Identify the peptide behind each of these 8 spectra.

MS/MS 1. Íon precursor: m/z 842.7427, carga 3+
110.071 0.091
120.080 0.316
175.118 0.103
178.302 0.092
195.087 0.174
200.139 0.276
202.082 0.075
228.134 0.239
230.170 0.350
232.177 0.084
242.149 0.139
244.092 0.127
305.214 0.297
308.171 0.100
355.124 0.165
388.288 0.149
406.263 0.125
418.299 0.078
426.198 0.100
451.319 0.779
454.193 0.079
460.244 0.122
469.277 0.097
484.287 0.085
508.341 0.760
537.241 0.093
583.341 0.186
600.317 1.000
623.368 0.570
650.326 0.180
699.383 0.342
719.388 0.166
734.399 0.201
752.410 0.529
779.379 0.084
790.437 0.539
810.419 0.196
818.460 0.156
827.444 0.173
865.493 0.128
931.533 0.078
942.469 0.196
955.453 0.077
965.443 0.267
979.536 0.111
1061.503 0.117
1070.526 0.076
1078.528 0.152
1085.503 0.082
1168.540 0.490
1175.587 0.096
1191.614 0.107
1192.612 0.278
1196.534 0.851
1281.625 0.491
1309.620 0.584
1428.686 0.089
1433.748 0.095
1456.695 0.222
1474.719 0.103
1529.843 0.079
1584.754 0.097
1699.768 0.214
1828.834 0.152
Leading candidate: [+304.2071]-RDVDEC[+45.9877]QLFQDQVC[+45.9877]K[+304.2071] (90%)
From protein: Latent-transforming growth factor beta-binding protein 4 (Ltbp4, Q8K4G1); Position in protein: 1294-1308
Peak identities:
110.071 0.091 = ?
120.080 0.316 = immonium F
175.118 0.103 = ?
178.302 0.092 = ?
195.087 0.174 = ?
200.139 0.276 = ?
202.082 0.075 = ?
228.134 0.239 = ?
230.170 0.350 = ?
232.177 0.084 = ?
242.149 0.139 = ?
244.092 0.127 = ?
305.214 0.297 = cleaved tag
308.171 0.100 = ?
355.124 0.165 = ?
388.288 0.149 = ?
406.263 0.125 = ?
418.299 0.078 = ?
426.198 0.100 = ?
451.319 0.779 = y1
454.193 0.079 = ?
460.244 0.122 = b5++
469.277 0.097 = ?
484.287 0.085 = ?
508.341 0.760 = ?
537.241 0.093 = ?
583.341 0.186 = ?
600.317 1.000 = y2
623.368 0.570 = ?
650.326 0.180 = ?
699.383 0.342 = y3
719.388 0.166 = ?
734.399 0.201 = ?
752.410 0.529 = ?
779.379 0.084 = ?
790.437 0.539 = b4
810.419 0.196 = y4-NH3
818.460 0.156 = ?
827.444 0.173 = y4
865.493 0.128 = ?
931.533 0.078 = ?
942.469 0.196 = y5
955.453 0.077 = ?
965.443 0.267 = ?
979.536 0.111 = ?
1061.503 0.117 = ?
1070.526 0.076 = y6
1078.528 0.152 = ?
1085.503 0.082 = ?
1168.540 0.490 = a7
1175.587 0.096 = ?
1191.614 0.107 = ?
1192.612 0.278 = ?
1196.534 0.851 = b7
1281.625 0.491 = a8
1309.620 0.584 = b8
1428.686 0.089 = a9
1433.748 0.095 = ?
1456.695 0.222 = b9
1474.719 0.103 = ?
1529.843 0.079 = ?
1584.754 0.097 = b10
1699.768 0.214 = b11
1828.834 0.152 = ?

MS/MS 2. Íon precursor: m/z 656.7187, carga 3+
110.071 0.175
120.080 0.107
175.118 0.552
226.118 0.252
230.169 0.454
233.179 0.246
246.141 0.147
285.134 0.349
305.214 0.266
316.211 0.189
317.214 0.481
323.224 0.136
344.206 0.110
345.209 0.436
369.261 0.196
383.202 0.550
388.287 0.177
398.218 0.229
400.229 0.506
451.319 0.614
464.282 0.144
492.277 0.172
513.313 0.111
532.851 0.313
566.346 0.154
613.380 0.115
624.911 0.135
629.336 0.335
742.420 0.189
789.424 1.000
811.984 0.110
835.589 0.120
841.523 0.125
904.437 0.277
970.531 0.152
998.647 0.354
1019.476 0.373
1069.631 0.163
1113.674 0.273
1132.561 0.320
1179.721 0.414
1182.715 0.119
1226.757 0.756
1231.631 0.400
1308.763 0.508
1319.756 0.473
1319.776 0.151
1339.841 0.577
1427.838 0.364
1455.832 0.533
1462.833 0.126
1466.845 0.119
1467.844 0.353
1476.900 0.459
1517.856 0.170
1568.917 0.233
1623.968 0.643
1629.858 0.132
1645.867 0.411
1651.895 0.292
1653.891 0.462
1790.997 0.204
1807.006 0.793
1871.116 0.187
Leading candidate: (+304.21)-K(+304.21)VIDDEFLPQR (99%)
Calculated monoisotopic mass: 1967.1337 Da; Precursor mass error: +0.3 ppm; Bonds covered: 9 of 10; From protein: Microtubule-associated protein (Map4, A0A0G2JFH2); Position in protein: 107-117
Peak identities:
110.071 0.175 = ?
120.080 0.107 = immonium F
175.118 0.552 = y1
226.118 0.252 = ?
230.169 0.454 = ?
233.179 0.246 = ?
246.141 0.147 = ?
285.134 0.349 = ?
305.214 0.266 = cleaved tag
316.211 0.189 = ?
317.214 0.481 = ?
323.224 0.136 = ?
344.206 0.110 = ?
345.209 0.436 = ?
369.261 0.196 = b1++
383.202 0.550 = y3-NH3
388.287 0.177 = ?
398.218 0.229 = ?
400.229 0.506 = y3
451.319 0.614 = ?
464.282 0.144 = ?
492.277 0.172 = ?
513.313 0.111 = y4
532.851 0.313 = b4++
566.346 0.154 = ?
613.380 0.115 = ?
624.911 0.135 = ?
629.336 0.335 = ?
742.420 0.189 = ?
789.424 1.000 = y6
811.984 0.110 = ?
835.589 0.120 = ?
841.523 0.125 = ?
904.437 0.277 = ?
970.531 0.152 = ?
998.647 0.354 = ?
1019.476 0.373 = y8
1069.631 0.163 = ?
1113.674 0.273 = ?
1132.561 0.320 = y9
1179.721 0.414 = b5
1182.715 0.119 = ?
1226.757 0.756 = ?
1231.631 0.400 = y10
1308.763 0.508 = b6
1319.756 0.473 = ?
1319.776 0.151 = ?
1339.841 0.577 = ?
1427.838 0.364 = a7
1455.832 0.533 = b7
1462.833 0.126 = ?
1466.845 0.119 = ?
1467.844 0.353 = ?
1476.900 0.459 = ?
1517.856 0.170 = ?
1568.917 0.233 = b8
1623.968 0.643 = ?
1629.858 0.132 = ?
1645.867 0.411 = ?
1651.895 0.292 = ?
1653.891 0.462 = ?
1790.997 0.204 = ?
1807.006 0.793 = ?
1871.116 0.187 = ?

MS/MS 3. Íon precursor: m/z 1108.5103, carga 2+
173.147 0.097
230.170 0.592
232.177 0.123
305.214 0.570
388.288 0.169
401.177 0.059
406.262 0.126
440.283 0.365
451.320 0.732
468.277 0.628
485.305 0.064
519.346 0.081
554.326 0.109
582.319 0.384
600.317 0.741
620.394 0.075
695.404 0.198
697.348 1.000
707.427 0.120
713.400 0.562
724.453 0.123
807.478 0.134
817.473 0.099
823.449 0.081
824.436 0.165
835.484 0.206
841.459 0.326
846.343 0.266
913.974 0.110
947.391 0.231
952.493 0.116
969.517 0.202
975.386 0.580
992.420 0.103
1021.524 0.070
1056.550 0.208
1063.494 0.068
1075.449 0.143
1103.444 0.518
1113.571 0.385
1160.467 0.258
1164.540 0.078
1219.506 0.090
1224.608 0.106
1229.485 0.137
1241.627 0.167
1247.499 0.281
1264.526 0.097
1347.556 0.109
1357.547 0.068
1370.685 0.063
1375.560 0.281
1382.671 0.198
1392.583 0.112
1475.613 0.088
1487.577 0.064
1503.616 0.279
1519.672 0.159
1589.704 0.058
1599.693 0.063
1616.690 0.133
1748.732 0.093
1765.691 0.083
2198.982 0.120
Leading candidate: [+304.2071]-YNDC[+45.9877]EQGSQQLC[+45.9877]K[+304.2071] (90%)
From protein: Cubilin (Cubn, Q9JLB4); Position in protein: 211-223
Peak identities:
173.147 0.097 = ?
230.170 0.592 = ?
232.177 0.123 = ?
305.214 0.570 = cleaved tag
388.288 0.169 = ?
401.177 0.059 = internal-QGSQ
406.262 0.126 = ?
440.283 0.365 = a1
451.320 0.732 = y1
468.277 0.628 = b1
485.305 0.064 = ?
519.346 0.081 = ?
554.326 0.109 = a2
582.319 0.384 = b2
600.317 0.741 = y2
620.394 0.075 = ?
695.404 0.198 = ?
697.348 1.000 = b3
707.427 0.120 = ?
713.400 0.562 = y3
724.453 0.123 = ?
807.478 0.134 = ?
817.473 0.099 = ?
823.449 0.081 = y4-H2O
824.436 0.165 = y4-NH3
835.484 0.206 = ?
841.459 0.326 = y4
846.343 0.266 = b4
913.974 0.110 = ?
947.391 0.231 = a5
952.493 0.116 = y5-NH3
969.517 0.202 = y5
975.386 0.580 = b5
992.420 0.103 = ?
1021.524 0.070 = ?
1056.550 0.208 = y6
1063.494 0.068 = ?
1075.449 0.143 = a6
1103.444 0.518 = b6
1113.571 0.385 = y7
1160.467 0.258 = b7
1164.540 0.078 = ?
1219.506 0.090 = a8
1224.608 0.106 = y8-NH3
1229.485 0.137 = b8-H2O
1241.627 0.167 = y8
1247.499 0.281 = b8
1264.526 0.097 = ?
1347.556 0.109 = a9
1357.547 0.068 = b9-H2O
1370.685 0.063 = ?
1375.560 0.281 = b9
1382.671 0.198 = ?
1392.583 0.112 = ?
1475.613 0.088 = a10
1487.577 0.064 = ?
1503.616 0.279 = b10
1519.672 0.159 = y10
1589.704 0.058 = ?
1599.693 0.063 = ?
1616.690 0.133 = b11
1748.732 0.093 = y12
1765.691 0.083 = b12
2198.982 0.120 = ?

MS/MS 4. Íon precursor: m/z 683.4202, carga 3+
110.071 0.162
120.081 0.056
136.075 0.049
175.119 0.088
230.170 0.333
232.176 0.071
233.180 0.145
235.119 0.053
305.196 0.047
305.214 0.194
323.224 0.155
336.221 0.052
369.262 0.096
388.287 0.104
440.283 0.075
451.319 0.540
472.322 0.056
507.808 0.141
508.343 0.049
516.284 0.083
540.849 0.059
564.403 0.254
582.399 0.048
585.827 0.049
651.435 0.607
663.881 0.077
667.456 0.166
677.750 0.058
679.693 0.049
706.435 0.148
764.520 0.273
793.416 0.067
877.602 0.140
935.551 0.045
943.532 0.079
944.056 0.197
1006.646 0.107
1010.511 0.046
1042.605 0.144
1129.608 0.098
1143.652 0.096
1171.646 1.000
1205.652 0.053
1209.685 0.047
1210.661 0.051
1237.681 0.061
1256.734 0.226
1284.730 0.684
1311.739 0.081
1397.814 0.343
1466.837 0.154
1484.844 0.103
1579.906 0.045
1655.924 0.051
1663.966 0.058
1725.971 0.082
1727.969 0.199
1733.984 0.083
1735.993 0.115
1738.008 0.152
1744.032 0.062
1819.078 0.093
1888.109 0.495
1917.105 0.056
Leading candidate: [+304.2071]-K[+304.2071]C[+45.9877]GVEIISLK[+304.2071] (90%)
From protein: Long-chain-fatty-acid--CoA ligase 1 (Acsl1, P41216); Position in protein: 241-250
Peak identities:
110.071 0.162 = ?
120.081 0.056 = ?
136.075 0.049 = ?
175.119 0.088 = ?
230.170 0.333 = ?
232.176 0.071 = ?
233.180 0.145 = ?
235.119 0.053 = ?
305.196 0.047 = ?
305.214 0.194 = cleaved tag
323.224 0.155 = ?
336.221 0.052 = ?
369.262 0.096 = b1++
388.287 0.104 = ?
440.283 0.075 = ?
451.319 0.540 = y1
472.322 0.056 = ?
507.808 0.141 = ?
508.343 0.049 = ?
516.284 0.083 = ?
540.849 0.059 = ?
564.403 0.254 = y2
582.399 0.048 = ?
585.827 0.049 = ?
651.435 0.607 = y3
663.881 0.077 = ?
667.456 0.166 = ?
677.750 0.058 = parent-NH3+++
679.693 0.049 = ?
706.435 0.148 = ?
764.520 0.273 = y4
793.416 0.067 = ?
877.602 0.140 = y5
935.551 0.045 = ?
943.532 0.079 = b3
944.056 0.197 = ?
1006.646 0.107 = y6
1010.511 0.046 = ?
1042.605 0.144 = b4
1129.608 0.098 = ?
1143.652 0.096 = a5
1171.646 1.000 = b5
1205.652 0.053 = ?
1209.685 0.047 = ?
1210.661 0.051 = ?
1237.681 0.061 = ?
1256.734 0.226 = a6
1284.730 0.684 = b6
1311.739 0.081 = y9
1397.814 0.343 = b7
1466.837 0.154 = b8-H2O
1484.844 0.103 = b8
1579.906 0.045 = b9-H2O
1655.924 0.051 = ?
1663.966 0.058 = ?
1725.971 0.082 = ?
1727.969 0.199 = ?
1733.984 0.083 = ?
1735.993 0.115 = ?
1738.008 0.152 = ?
1744.032 0.062 = ?
1819.078 0.093 = ?
1888.109 0.495 = ?
1917.105 0.056 = ?

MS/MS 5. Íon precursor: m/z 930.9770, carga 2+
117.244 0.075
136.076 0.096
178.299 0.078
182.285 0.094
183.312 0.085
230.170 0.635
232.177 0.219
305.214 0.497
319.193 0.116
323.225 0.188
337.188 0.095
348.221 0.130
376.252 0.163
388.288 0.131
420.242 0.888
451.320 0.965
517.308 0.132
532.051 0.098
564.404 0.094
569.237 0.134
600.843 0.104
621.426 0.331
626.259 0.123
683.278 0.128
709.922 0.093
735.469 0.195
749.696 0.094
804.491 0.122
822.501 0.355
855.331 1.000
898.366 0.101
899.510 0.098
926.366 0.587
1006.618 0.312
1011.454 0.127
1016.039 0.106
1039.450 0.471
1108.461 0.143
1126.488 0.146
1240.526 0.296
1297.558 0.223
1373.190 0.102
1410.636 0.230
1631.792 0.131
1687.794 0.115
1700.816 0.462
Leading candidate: [+304.2071]-DC[+45.9877]GGGDALSNGIK[+304.2071] (90%)
From protein: Oxysterol-binding protein-related protein 1 (Osbpl1a, Q91XL9); Position in protein: 519-531
Peak identities:
117.244 0.075 = ?
136.076 0.096 = ?
178.299 0.078 = ?
182.285 0.094 = ?
183.312 0.085 = ?
230.170 0.635 = ?
232.177 0.219 = ?
305.214 0.497 = cleaved tag
319.193 0.116 = ?
323.225 0.188 = ?
337.188 0.095 = ?
348.221 0.130 = ?
376.252 0.163 = ?
388.288 0.131 = ?
420.242 0.888 = b1
451.320 0.965 = y1
517.308 0.132 = ?
532.051 0.098 = ?
564.404 0.094 = y2
569.237 0.134 = b2
600.843 0.104 = ?
621.426 0.331 = y3
626.259 0.123 = b3
683.278 0.128 = b4
709.922 0.093 = ?
735.469 0.195 = y4
749.696 0.094 = ?
804.491 0.122 = y5-H2O
822.501 0.355 = y5
855.331 1.000 = b6
898.366 0.101 = ?
899.510 0.098 = ?
926.366 0.587 = b7
1006.618 0.312 = y7
1011.454 0.127 = a8
1016.039 0.106 = ?
1039.450 0.471 = b8
1108.461 0.143 = ?
1126.488 0.146 = b9
1240.526 0.296 = b10
1297.558 0.223 = b11
1373.190 0.102 = ?
1410.636 0.230 = b12
1631.792 0.131 = ?
1687.794 0.115 = ?
1700.816 0.462 = ?

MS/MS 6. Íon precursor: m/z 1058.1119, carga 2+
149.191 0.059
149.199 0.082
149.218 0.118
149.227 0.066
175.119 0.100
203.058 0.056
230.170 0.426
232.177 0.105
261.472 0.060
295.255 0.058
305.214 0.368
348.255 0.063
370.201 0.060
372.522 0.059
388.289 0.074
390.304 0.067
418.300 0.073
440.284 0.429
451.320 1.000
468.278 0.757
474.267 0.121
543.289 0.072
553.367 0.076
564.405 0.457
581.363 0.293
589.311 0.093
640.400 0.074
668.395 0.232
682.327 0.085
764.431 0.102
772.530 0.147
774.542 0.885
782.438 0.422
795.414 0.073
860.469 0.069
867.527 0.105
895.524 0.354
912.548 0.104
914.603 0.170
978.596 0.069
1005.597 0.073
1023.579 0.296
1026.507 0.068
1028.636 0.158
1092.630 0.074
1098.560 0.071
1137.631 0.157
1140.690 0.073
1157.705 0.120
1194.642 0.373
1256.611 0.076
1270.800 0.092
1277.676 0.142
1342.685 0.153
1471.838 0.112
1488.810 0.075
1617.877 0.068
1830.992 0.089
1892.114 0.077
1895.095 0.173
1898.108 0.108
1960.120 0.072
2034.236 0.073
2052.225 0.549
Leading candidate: (+304.21)-YLSNLQNGM(+15.99)PLLK(+304.21) (99%)
Calculated monoisotopic mass: 2114.2055 Da; Precursor mass error: +1.8 ppm; Bonds covered: 11 of 12; From protein: Lipopolysaccharide-responsive and beige-like anchor protein (Lrba, Q9ESE1); Position in protein: 554-566
Peak identities:
149.191 0.059 = ?
149.199 0.082 = ?
149.218 0.118 = ?
149.227 0.066 = ?
175.119 0.100 = ?
203.058 0.056 = ?
230.170 0.426 = ?
232.177 0.105 = ?
261.472 0.060 = ?
295.255 0.058 = ?
305.214 0.368 = cleaved tag
348.255 0.063 = ?
370.201 0.060 = ?
372.522 0.059 = ?
388.289 0.074 = ?
390.304 0.067 = ?
418.300 0.073 = ?
440.284 0.429 = a1
451.320 1.000 = y1
468.278 0.757 = b1
474.267 0.121 = ?
543.289 0.072 = ?
553.367 0.076 = a2
564.405 0.457 = y2
581.363 0.293 = b2
589.311 0.093 = ?
640.400 0.074 = a3
668.395 0.232 = b3
682.327 0.085 = ?
764.431 0.102 = b4-H2O
772.530 0.147 = ?
774.542 0.885 = y4
782.438 0.422 = b4
795.414 0.073 = ?
860.469 0.069 = ?
867.527 0.105 = a5
895.524 0.354 = b5
912.548 0.104 = ?
914.603 0.170 = y6-CH4SO
978.596 0.069 = y6
1005.597 0.073 = ?
1023.579 0.296 = b6
1026.507 0.068 = ?
1028.636 0.158 = y7-CH4SO
1092.630 0.074 = ?
1098.560 0.071 = ?
1137.631 0.157 = b7
1140.690 0.073 = ?
1157.705 0.120 = ?
1194.642 0.373 = b8
1256.611 0.076 = ?
1270.800 0.092 = ?
1277.676 0.142 = b9-CH4SO
1342.685 0.153 = ?
1471.838 0.112 = ?
1488.810 0.075 = ?
1617.877 0.068 = ?
1830.992 0.089 = ?
1892.114 0.077 = ?
1895.095 0.173 = ?
1898.108 0.108 = ?
1960.120 0.072 = ?
2034.236 0.073 = ?
2052.225 0.549 = ?

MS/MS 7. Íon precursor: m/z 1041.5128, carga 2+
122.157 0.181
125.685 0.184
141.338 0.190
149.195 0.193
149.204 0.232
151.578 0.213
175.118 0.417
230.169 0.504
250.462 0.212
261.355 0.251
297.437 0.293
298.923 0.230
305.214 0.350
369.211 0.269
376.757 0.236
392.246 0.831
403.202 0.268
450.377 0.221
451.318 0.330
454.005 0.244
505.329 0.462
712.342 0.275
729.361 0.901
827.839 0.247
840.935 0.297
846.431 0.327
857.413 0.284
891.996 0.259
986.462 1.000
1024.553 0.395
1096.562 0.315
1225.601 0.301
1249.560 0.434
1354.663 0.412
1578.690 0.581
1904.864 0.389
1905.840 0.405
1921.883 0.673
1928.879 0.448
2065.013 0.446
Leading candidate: (+304.21)-SITNNFDEQPASAGGNR (90%)
Calculated monoisotopic mass: 2081.0098 Da; Precursor mass error: +0.6 ppm; Bonds covered: 7 of 16; From protein: Interleukin-1 receptor-associated kinase 4 (Irak4, Q8R4K2); Position in protein: 175-191
Peak identities:
122.157 0.181 = ?
125.685 0.184 = ?
141.338 0.190 = ?
149.195 0.193 = ?
149.204 0.232 = ?
151.578 0.213 = ?
175.118 0.417 = y1
230.169 0.504 = ?
250.462 0.212 = ?
261.355 0.251 = ?
297.437 0.293 = ?
298.923 0.230 = ?
305.214 0.350 = cleaved tag
369.211 0.269 = ?
376.757 0.236 = ?
392.246 0.831 = b1
403.202 0.268 = y4
450.377 0.221 = ?
451.318 0.330 = ?
454.005 0.244 = ?
505.329 0.462 = b2
712.342 0.275 = y8-NH3
729.361 0.901 = y8
827.839 0.247 = ?
840.935 0.297 = ?
846.431 0.327 = ?
857.413 0.284 = y9
891.996 0.259 = ?
986.462 1.000 = y10
1024.553 0.395 = ?
1096.562 0.315 = b7
1225.601 0.301 = b8
1249.560 0.434 = ?
1354.663 0.412 = ?
1578.690 0.581 = ?
1904.864 0.389 = ?
1905.840 0.405 = ?
1921.883 0.673 = ?
1928.879 0.448 = ?
2065.013 0.446 = ?

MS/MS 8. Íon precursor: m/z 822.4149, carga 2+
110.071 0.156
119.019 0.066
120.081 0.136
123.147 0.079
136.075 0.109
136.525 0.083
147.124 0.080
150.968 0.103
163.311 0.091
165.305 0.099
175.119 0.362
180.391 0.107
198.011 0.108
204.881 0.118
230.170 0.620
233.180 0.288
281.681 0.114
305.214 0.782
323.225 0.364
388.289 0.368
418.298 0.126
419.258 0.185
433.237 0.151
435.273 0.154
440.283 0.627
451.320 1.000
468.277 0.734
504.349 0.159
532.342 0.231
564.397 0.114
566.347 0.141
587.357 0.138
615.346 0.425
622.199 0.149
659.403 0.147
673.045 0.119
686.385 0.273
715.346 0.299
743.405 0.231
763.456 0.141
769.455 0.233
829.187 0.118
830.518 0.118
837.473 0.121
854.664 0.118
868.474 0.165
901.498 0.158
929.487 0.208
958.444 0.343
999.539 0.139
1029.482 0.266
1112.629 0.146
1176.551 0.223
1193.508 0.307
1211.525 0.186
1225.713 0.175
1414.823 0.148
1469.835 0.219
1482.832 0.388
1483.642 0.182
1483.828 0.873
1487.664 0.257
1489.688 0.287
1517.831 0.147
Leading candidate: [+304.2071]-YFAGWC[+45.9877]DK[+304.2071] (90%)
Peak identities:
110.071 0.156 = ?
119.019 0.066 = ?
120.081 0.136 = immonium F
123.147 0.079 = ?
136.075 0.109 = immonium Y
136.525 0.083 = ?
147.124 0.080 = ?
150.968 0.103 = ?
163.311 0.091 = ?
165.305 0.099 = ?
175.119 0.362 = ?
180.391 0.107 = ?
198.011 0.108 = ?
204.881 0.118 = ?
230.170 0.620 = ?
233.180 0.288 = ?
281.681 0.114 = ?
305.214 0.782 = cleaved tag
323.225 0.364 = ?
388.289 0.368 = ?
418.298 0.126 = ?
419.258 0.185 = ?
433.237 0.151 = ?
435.273 0.154 = ?
440.283 0.627 = a1
451.320 1.000 = y1
468.277 0.734 = b1
504.349 0.159 = ?
532.342 0.231 = ?
564.397 0.114 = ?
566.347 0.141 = y2
587.357 0.138 = a2
615.346 0.425 = b2
622.199 0.149 = ?
659.403 0.147 = ?
673.045 0.119 = ?
686.385 0.273 = b3
715.346 0.299 = y3
743.405 0.231 = b4
763.456 0.141 = ?
769.455 0.233 = ?
829.187 0.118 = ?
830.518 0.118 = ?
837.473 0.121 = ?
854.664 0.118 = ?
868.474 0.165 = ?
901.498 0.158 = ?
929.487 0.208 = b5
958.444 0.343 = y5
999.539 0.139 = ?
1029.482 0.266 = y6
1112.629 0.146 = ?
1176.551 0.223 = y7
1193.508 0.307 = b7
1211.525 0.186 = ?
1225.713 0.175 = ?
1414.823 0.148 = ?
1469.835 0.219 = ?
1482.832 0.388 = ?
1483.642 0.182 = ?
1483.828 0.873 = ?
1487.664 0.257 = ?
1489.688 0.287 = ?
1517.831 0.147 = ?

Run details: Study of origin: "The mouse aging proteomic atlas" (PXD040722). Organism(s): Mus musculus. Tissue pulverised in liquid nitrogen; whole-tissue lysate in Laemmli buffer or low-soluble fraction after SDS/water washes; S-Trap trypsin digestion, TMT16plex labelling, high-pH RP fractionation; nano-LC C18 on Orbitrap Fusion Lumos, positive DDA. The sample was digested using trypsin. MS/MS acquired on Orbitrap Fusion Lumos.